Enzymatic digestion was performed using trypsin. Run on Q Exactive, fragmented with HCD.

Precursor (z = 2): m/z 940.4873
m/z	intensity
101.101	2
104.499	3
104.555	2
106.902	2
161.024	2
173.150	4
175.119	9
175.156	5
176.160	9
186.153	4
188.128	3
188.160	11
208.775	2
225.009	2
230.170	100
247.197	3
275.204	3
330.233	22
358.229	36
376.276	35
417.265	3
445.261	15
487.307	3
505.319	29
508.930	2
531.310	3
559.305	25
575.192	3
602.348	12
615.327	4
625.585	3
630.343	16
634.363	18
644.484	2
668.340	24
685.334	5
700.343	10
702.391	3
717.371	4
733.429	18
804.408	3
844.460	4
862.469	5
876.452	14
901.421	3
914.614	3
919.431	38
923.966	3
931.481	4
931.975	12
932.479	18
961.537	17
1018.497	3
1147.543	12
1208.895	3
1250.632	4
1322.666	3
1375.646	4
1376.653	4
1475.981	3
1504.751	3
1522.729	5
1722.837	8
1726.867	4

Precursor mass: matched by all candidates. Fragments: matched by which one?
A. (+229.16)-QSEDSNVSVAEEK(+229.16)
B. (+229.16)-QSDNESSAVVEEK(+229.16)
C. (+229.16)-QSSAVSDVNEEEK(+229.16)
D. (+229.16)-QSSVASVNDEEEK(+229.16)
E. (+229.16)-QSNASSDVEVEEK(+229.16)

E, sequence (+229.16)-QSNASSDVEVEEK(+229.16). Totals of matched b and y ions: 7 for A, 9 for B, 8 for C, 8 for D and 18 for E.

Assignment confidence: 0.99
Fragment assignments: cleaved tag 230.170, a1 330.233, b1 358.229, y1 376.276, a2 417.265, b2 445.261, y2-H2O 487.307, y2 505.319, a3 531.310, b3 559.305, a4 602.348, b4 630.343, y3 634.363, b5-NH3 700.343, b5 717.371, y4 733.429, b6 804.408, y5-H2O 844.460, y5 862.469, b7-H2O 901.421, b7 919.431, parent-H2O++ 931.481, parent-NH3++ 931.975, parent-NH3++ 13C 932.479, y6 961.537, b8 1018.497, b9 1147.543, y9 1250.632, b11 1375.646, b11 13C 1376.653, y12-H2O 1504.751, y12 1522.729